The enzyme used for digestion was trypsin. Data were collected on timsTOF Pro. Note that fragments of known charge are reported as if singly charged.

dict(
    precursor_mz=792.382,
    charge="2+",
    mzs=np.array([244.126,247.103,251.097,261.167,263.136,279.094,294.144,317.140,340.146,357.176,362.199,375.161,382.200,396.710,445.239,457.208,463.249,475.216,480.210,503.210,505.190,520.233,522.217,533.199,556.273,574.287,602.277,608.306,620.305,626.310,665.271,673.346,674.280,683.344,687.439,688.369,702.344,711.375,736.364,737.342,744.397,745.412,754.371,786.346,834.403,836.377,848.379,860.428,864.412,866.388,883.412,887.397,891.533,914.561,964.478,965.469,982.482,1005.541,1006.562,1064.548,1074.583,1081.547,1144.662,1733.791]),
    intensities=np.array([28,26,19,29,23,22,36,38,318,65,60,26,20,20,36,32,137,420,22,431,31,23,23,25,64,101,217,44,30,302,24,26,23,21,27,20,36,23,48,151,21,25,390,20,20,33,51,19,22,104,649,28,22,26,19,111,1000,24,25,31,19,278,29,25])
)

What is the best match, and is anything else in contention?
(-17.03)-QIDYVVEQYTNTK 99%

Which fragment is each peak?
263.136  int YV
279.094  int DY
340.146  b3+
357.176  int VEQ
362.199  y3+
445.239  y4-H2O+
463.249  y4+
475.216  a4+
503.210  b4+
520.233  int VEQY
522.217  int EQYT
574.287  a5+
602.277  b5+
608.306  y5-H2O+
626.310  y5+
683.344  b6-H2O+
736.364  y6-H2O+
737.342  y6-NH3+
754.371  y6+
866.388  y7-NH3+
883.412  y7+
964.478  y8-H2O+
982.482  y8+
1081.547  y9+